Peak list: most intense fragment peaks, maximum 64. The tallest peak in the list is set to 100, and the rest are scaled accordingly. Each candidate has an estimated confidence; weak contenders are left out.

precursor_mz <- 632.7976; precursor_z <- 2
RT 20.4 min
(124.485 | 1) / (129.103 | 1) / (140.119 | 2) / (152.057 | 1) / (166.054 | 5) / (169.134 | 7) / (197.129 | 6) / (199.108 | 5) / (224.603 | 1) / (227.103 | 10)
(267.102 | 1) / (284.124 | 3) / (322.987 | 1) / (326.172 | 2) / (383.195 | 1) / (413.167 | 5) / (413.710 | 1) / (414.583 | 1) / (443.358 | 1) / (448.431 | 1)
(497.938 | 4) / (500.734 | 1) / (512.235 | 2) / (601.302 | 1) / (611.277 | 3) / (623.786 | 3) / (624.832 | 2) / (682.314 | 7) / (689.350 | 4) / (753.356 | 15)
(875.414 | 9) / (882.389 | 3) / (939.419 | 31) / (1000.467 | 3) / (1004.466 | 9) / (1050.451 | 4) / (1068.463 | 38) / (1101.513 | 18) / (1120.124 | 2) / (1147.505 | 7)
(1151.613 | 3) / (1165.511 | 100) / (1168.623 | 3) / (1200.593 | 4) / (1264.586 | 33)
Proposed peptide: VPEGEAARTSTM[Oxidation] (very high, 99%)
Formula: C50H85N15O21S
Calculated monoisotopic mass: 1263.5765 Da
Error: +3.3 ppm
Bonds covered: 9 of 11
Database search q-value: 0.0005
Protein's organism: Homo sapiens
Precursor neutral mass: 1263.581 Da
Order taken from the database: R8-S10
Explained peaks: y1 at 166.054, a2 at 169.134, b2 at 197.129, PE-CO internal at 199.108, PE internal at 227.103, y2 at 267.102, PEG internal at 284.124, b3 at 326.172, b4 at 383.195, PEGE internal at 413.167, b5 at 512.235, y5 at 611.277, p-H2O^2+ at 623.786, y6 at 682.314, y7 at 753.356, y8 at 882.389, y9 at 939.419, y10-CH4SO at 1004.466, y10-H2O at 1050.451, y10 at 1068.463, y11-CH4SO at 1101.513, y11-H2O at 1147.505, y11 at 1165.511, p at 1264.586

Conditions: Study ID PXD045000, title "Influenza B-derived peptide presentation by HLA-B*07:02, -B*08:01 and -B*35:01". Source species: Homo sapiens. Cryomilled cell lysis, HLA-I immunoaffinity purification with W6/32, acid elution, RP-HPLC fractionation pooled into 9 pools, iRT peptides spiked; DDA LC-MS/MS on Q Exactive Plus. Conditions of this sample: strain: C1R.B*35:01; material: B-lymphoblastoid cells; genotype: transfected with HLA-B*35:01; treatment: uninfected; extract: HLA class I peptides immunopurified with W6/32 antibody; fraction: pool 7. The peptides were measured without protease digestion.